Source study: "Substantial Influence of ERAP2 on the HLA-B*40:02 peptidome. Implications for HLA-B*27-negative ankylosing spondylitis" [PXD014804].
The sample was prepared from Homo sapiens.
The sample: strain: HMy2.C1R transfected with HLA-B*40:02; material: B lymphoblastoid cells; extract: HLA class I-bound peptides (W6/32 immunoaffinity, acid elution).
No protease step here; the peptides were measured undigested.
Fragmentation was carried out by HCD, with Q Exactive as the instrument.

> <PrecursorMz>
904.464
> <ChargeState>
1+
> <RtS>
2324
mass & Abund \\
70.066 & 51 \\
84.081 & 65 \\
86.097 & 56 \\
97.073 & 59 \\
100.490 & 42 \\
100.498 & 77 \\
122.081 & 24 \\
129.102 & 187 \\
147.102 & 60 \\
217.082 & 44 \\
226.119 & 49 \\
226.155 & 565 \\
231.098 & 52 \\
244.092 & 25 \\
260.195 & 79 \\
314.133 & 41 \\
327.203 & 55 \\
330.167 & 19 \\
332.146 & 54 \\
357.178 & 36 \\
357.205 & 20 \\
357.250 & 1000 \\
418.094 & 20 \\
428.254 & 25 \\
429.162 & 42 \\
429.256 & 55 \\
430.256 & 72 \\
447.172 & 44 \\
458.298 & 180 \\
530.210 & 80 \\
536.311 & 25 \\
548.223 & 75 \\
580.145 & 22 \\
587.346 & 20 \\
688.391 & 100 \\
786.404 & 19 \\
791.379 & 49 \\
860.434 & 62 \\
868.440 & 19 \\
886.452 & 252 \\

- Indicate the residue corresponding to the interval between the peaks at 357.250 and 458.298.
  Here the gap is 101.048, a match for threonine (T) with its residue mass of 101.048.

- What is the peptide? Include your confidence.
  1. SETETPKL	0.99

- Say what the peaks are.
  y2 260.195
y3 357.250
y4 458.298
y5 587.346
y6 688.391
b2 217.082
b4 447.172
b5 548.223
b4-H2O 429.162
b5-H2O 530.210
precursor-H2O 886.452
int PK 226.155
int ET 231.098
int TET-H2O 314.133
int TPK 327.203
int TET 332.146
Imm-P 70.066
Imm-K-NH3 84.081
Imm-L/I 86.097

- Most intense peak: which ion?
  Peak at m/z 357.250, assigned y3: the last 3 residues (PKL), charge 1+.

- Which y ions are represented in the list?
  y2, y3, y4, y5 and y6.

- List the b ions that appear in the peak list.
  b2, b4 and b5.